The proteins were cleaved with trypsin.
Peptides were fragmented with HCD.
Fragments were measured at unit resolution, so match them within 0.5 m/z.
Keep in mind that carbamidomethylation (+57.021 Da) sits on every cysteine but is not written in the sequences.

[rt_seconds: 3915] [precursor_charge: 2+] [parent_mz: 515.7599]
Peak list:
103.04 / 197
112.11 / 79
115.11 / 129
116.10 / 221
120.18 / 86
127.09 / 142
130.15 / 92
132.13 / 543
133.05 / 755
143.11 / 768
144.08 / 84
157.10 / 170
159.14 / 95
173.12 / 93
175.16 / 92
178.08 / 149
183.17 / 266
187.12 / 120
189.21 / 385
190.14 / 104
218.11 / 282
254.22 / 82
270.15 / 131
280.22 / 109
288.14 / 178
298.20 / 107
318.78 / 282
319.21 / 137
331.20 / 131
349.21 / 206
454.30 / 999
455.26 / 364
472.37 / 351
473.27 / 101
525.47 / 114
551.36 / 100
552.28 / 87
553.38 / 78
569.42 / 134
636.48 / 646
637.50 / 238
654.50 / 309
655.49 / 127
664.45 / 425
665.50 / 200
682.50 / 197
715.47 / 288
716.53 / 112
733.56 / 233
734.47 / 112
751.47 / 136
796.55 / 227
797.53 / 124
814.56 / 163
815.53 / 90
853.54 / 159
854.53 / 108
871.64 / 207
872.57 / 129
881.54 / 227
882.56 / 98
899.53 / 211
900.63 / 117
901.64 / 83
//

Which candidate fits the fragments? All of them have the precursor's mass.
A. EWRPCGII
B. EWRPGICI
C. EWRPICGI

C.

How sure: firm, 99%
Fragment ions: 454.30 (b3-H2O) | 132.13 (y1) | 664.45 (b5-H2O) | 189.21 (y2) | 455.26 (b3-H2O isotope) | 472.37 (b3) | 715.47 (y6) | 881.54 (b7-H2O) | 899.53 (b7) | 349.21 (y3) | 665.50 (b5-H2O isotope) | 682.50 (b5) | 288.14 (a2) | 569.42 (b4) | 331.20 (y3-H2O) | 900.63 (b7 isotope) | 716.53 (y6 isotope) | 298.20 (b2-H2O) | 473.27 (b3 isotope) | 551.36 (b4-H2O) | 882.56 (b7-H2O isotope) | 159.14 (Imm-W)